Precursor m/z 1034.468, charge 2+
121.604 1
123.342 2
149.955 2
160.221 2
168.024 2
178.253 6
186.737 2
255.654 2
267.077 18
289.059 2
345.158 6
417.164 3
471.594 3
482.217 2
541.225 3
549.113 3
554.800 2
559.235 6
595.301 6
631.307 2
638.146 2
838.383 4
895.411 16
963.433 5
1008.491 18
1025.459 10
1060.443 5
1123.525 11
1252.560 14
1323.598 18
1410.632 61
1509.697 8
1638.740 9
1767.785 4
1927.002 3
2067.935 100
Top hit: AATGEEVSAEDLGGADLHC[+57.0215]R[+10.0083] (prob. 99%)
Modified residues: carbamidomethylation on C19 and a heavy SILAC label on R20 | Formula: C76[13C]6H132N22[15N]4O34S | Intensity explained: 85% | Cleavages seen: 14 of 19 | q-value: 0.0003 | Protein match: Methylcrotonoyl-CoA carboxylase beta chain, mitochondrial (MCCC2, Q9HCC0) | Neutral mass: 2066.921 Da | Order not fixed by the main ion series: T3-G4, G14-D16, C19-R20
Ion assignments:
y2: 345.158
y3: 482.217
y4: 595.301
y7: 838.383
y8: 895.411
y9: 1008.491
y10: 1123.525
y11: 1252.560
y12: 1323.598
y13: 1410.632
y14: 1509.697
y15: 1638.740
y16: 1767.785
y18++: 963.433
b6: 559.235
b11: 1060.443
b6-H2O: 541.225
p-H2O++: 1025.459
p: 2067.935
TGEE internal: 417.164

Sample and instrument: The sample comes from Homo sapiens. Experimental condition: strain: Jurkat T cells with heavy-labelled Raji B cells; material: PD-1-OST affinity-purified complexes from cell lysate; extract: Strep-Tactin affinity purification. Proteins were cut into peptides with trypsin. Instrument: Orbitrap Fusion Lumos. Processing: isotope clusters collapsed and converted to charge 1; other peaks left as measured.